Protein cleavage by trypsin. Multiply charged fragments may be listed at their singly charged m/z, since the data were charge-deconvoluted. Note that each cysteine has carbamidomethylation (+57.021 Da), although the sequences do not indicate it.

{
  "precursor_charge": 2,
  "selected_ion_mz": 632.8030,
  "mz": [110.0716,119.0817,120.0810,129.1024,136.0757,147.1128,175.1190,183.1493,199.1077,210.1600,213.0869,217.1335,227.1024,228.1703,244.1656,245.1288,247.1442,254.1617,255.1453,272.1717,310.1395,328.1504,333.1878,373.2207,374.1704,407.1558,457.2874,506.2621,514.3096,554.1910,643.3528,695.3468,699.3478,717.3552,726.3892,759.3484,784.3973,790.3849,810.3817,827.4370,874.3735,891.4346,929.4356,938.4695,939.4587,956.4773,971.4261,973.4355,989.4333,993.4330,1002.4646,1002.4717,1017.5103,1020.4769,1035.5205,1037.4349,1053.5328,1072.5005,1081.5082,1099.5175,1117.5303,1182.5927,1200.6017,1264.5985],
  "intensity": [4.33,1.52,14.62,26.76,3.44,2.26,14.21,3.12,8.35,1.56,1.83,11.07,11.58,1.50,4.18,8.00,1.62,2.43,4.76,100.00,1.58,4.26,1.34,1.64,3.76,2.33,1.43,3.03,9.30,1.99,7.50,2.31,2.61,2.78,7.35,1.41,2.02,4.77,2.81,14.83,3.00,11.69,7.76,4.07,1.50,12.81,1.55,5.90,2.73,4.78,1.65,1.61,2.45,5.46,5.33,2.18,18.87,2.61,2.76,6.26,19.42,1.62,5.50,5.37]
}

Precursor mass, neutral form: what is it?
1263.591 Da, found by subtracting 1.00728 from the m/z and multiplying the difference by 2.

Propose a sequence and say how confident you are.
- KVYDQM[Oxidation]PDPR (confidence 90%)

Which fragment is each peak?
136.0757 (Y immonium); 175.1190 (y1); 210.1600 (b2-H2O); 228.1703 (b2); 254.1617 (y2-H2O); 255.1453 (y2-NH3); 272.1717 (y2); 310.1395 (internal PDP); 373.2207 (b3-H2O); 407.1558 (internal YDQ); 506.2621 (b4); 554.1910 (internal YDQM[Oxidation]); 695.3468 (y6-CH4SO); 717.3552 (b6-CH4SO); 759.3484 (y6); 874.3735 (y7); 929.4356 (b8-CH4SO); 973.4355 (y8-CH4SO); 993.4330 (b8); 1037.4349 (y8); 1072.5005 (y9-CH4SO); 1264.5985 (parent)
Likely co-fragmented peptide: FPETM[Oxidation]EGGRPK (2+, m/z 632.80): 147.1128 (y1); 244.1656 (y2); 245.1288 (b2); 374.1704 (b3); 457.2874 (y4); 514.3096 (y5); 643.3528 (y6); 790.3849 (y7); 891.4346 (y8); 1020.4769 (y9); 1117.5303 (y10)